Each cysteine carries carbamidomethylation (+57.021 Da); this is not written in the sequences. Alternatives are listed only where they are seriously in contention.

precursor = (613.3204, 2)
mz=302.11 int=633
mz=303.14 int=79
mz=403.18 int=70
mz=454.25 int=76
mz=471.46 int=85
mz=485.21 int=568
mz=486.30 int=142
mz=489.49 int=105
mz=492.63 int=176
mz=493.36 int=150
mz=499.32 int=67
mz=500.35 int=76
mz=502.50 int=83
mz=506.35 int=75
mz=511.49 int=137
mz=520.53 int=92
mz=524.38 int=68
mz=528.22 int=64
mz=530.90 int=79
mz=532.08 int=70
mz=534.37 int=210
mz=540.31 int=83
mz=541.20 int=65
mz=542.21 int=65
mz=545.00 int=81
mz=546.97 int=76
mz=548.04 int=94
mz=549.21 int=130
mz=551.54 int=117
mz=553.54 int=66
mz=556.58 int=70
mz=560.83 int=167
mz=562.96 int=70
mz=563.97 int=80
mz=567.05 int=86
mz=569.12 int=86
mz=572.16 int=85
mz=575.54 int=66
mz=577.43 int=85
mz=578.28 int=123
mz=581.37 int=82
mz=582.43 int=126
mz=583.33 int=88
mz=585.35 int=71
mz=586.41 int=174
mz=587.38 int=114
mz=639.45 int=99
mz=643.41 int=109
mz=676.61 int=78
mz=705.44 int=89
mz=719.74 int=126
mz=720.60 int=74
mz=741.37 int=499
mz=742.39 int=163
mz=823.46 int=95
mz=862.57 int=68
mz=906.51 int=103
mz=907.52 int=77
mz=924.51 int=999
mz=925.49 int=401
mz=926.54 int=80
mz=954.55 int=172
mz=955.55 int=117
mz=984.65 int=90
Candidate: TGIGRPGPSTPW
Probability: 99%
Alternative assignments: none close
Formula: C55H84N16O16; Monoisotopic mass: 1224.6251 Da; Precursor error: +0.9 ppm; Explained intensity: 50%; Backbone bonds with an ion: 8 of 11; Termini: one end was not made by the enzyme; Order not fixed by the main ion series: G4-R5, P8-S9, P11-W12
Ion assignments: 302.11 y2, 403.18 y3, 485.21 b5, 486.30 b5 13C, 534.37 y10(2+), 562.96 y11(2+), 582.43 b6, 639.45 b7, 741.37 y7, 742.39 y7 13C, 823.46 b9, 906.51 b10-18, 924.51 b10, 925.49 b10 13C, 954.55 y9, 955.55 y9 13C

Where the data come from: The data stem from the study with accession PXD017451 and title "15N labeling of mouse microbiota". Stool protein extracted with SDS/urea buffer; day 0 light sample spiked 1:1 into each 15N-labelled sample; in-solution trypsin digestion; LC-MS/MS on LTQ Orbitrap Elite. Sample conditions: organism: Mus musculus gut microbiota; material: stool; treatment: 15N-labelled diet; mixture: labelled sample plus unlabelled day 0 reference. For digestion, trypsin was used. The mass spectrometer used was LTQ Orbitrap Elite, with CID as the fragmentation method. The fragment scans are low resolution (about ±0.5 m/z).